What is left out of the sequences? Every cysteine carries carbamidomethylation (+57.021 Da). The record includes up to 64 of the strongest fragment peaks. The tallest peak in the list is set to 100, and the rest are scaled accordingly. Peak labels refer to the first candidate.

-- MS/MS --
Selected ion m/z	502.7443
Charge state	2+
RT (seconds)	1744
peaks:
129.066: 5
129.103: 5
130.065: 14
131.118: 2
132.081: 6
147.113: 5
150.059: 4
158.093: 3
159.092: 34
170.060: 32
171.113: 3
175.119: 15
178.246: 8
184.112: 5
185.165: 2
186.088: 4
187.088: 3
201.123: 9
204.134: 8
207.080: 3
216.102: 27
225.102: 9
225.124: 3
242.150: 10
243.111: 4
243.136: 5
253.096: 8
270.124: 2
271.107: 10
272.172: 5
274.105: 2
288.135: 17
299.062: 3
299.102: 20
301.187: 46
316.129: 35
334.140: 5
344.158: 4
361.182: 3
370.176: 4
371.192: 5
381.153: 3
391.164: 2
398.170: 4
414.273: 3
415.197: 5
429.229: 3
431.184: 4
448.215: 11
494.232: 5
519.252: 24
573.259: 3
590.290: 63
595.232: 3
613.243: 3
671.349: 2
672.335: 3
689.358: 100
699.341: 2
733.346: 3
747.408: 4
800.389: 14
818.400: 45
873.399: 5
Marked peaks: 175.119 [y1], 361.182 [y3], 448.215 [y4], 519.252 [y5], 590.290 [y6], 689.358 [y7], 818.400 [y8], 316.129 [b2], 415.197 [b3], 158.093 [y1-17], 344.158 [y3-17], 431.184 [y4-17], 573.259 [y6-17], 671.349 [y7-18], 672.335 [y7-17], 800.389 [y8-18], 288.135 [a2], 494.232 [precursor-17^2], 171.113 [int(VA)], 242.150 [int(VAA)], 274.105 [int(SGE)], 371.192 [int(EVAA)], 159.092 [imm(W)]
Proposed peptide: WEVAASGER
Assignment confidence: 99%
Modifications: none
Molecular formula: C43H65N13O15
Precursor error: +1.7 ppm
Bond coverage: 7 of 8
Measured neutral mass: 1003.474 Da
Residues whose order the peaks leave open: G7-E8

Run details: This sample is of Moorella thermoacetica ATCC 39073 origin. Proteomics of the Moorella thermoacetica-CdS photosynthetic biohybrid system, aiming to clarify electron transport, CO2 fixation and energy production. Recorded for this sample: strain: ATCC 39073. The digestion used trypsin. The measurements used Orbitrap Fusion Lumos as the mass spectrometer and HCD for fragmentation.